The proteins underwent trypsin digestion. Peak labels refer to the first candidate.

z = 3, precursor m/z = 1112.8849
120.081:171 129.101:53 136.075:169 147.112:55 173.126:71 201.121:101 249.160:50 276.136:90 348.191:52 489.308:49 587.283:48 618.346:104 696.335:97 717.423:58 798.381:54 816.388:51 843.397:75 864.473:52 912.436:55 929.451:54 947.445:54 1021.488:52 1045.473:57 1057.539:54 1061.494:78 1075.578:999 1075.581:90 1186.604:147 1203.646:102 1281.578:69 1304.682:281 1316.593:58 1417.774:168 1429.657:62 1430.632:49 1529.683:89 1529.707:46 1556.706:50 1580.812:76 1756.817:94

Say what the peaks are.
- 1075.58: y9
- 1304.68: y11
- 120.08: imm. F
- 136.08: imm. Y
- 1417.77: y12
- 1186.60: y10-NH3
- 618.35: y5
- 1203.65: y10
- 201.12: b2
- 696.34: b6
- 1756.82: b16
- 276.14: FQ internal
- 1529.68: b14
- 1580.81: y13
- 843.40: b7
- 173.13: a2
- 717.42: y6
- 1316.59: b12
- 1045.47: b9
- 912.44: b8-H2O
- 147.11: y1
- 129.10: y1-H2O
- 348.19: b3
- 864.47: y7
- 1430.63: b13
- 489.31: y4
- 587.28: PNFVE internal

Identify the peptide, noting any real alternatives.
SLFQGYFSDAAENVNLYLTQPNFVEQTLK
Conf.: 99%
Could also be: none close

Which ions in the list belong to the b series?
b2, b3, b6, b7, b9, b12, b13, b14 and b16.